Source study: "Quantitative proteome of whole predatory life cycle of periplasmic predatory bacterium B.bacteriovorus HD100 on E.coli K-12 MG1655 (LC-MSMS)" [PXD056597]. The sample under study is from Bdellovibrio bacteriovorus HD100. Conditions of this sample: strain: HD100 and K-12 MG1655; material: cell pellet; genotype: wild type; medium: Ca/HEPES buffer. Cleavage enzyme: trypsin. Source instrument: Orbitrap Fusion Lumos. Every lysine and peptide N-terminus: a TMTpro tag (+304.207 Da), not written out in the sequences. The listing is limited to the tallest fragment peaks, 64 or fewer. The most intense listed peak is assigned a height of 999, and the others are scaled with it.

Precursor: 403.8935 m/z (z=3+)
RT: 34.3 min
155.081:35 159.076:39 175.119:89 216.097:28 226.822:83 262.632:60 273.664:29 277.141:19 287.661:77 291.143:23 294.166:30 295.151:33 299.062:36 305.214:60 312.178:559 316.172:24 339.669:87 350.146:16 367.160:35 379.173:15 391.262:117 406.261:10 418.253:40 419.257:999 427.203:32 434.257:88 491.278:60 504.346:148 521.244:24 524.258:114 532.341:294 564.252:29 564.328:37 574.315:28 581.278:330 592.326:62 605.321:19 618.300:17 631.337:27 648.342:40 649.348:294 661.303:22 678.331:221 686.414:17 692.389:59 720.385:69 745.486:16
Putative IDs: {"NLPGPDHR": "99%"}
Precursor error: +0.0 ppm
Cleavages seen: 7 of 7
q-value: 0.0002
Source protein: Putative N-acetylneuraminic acid synthetase (neuB, Q6MMF1)
Residues: 254-261
Species: Bdellovibrio bacteriovorus
Order not fixed by the main ion series: none
Peak annotations: 419.257 = b1; 312.178 = y2; 581.278 = y5; 532.341 = b2; 678.331 = y6; 504.346 = a2; 391.262 = a1; 524.258 = y4; 175.119 = y1; 339.669 = y6^2; 305.214 = whole tag; 262.632 = y4^2; 367.160 = int PGPD; 155.081 = int PG; 295.151 = y2-NH3; 427.203 = y3; 294.166 = y2-H2O; 564.252 = y5-NH3; 291.143 = y5^2; 661.303 = y6-NH3; 686.414 = b4; 350.146 = int PDH